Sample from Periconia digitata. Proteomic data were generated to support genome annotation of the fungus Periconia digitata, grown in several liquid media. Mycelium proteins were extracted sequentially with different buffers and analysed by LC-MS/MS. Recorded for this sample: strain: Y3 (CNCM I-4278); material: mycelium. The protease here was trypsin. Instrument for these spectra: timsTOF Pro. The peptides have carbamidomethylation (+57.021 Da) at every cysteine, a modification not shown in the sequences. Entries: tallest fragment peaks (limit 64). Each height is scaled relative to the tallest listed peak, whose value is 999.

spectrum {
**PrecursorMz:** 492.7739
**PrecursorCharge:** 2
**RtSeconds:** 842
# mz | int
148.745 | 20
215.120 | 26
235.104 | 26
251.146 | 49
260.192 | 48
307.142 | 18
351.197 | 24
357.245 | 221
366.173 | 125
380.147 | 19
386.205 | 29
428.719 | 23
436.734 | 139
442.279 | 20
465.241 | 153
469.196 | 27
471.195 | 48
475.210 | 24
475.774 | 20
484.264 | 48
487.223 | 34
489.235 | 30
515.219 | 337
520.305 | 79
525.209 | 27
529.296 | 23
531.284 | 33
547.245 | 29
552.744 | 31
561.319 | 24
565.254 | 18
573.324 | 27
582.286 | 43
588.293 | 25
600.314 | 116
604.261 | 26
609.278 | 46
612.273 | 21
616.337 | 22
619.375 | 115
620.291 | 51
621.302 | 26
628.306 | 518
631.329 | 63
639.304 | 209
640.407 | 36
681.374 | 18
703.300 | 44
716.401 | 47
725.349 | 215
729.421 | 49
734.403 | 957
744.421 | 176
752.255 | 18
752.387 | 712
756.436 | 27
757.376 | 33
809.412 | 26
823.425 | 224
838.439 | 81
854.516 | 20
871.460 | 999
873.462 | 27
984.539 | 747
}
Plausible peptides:
1) IHDVYPLK: very high, 99%
Elemental formula: C47H73N11O12; Precursor error: -10.9 ppm; Explained intensity: 63%; Bonds covered: 7 of 7; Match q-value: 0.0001; From protein: Probable quinone oxidoreductase (PDIGIT_LOCUS1928, A0A9W4U4Y0); Taxon: Periconia digitata; Stretches of unproven order: none
Peak assignments: b2 251.146 | y2 260.192 | y3 357.245 | b3 366.173 | b4 465.241 | int(DVYP) 475.210 | prec-17(2+) 484.264 | int(HDVY) 515.219 | y4 520.305 | y5 619.375 | b5 628.306 | y6-18 716.401 | b6 725.349 | y6 734.403 | b7 838.439 | y7 871.460 | prec 984.539
Further peaks fit a co-eluting peptide: YALGTNYGK (2+), giving b2 235.104 | y5 582.286 | y6 639.304 | y7 752.387 | y8 823.425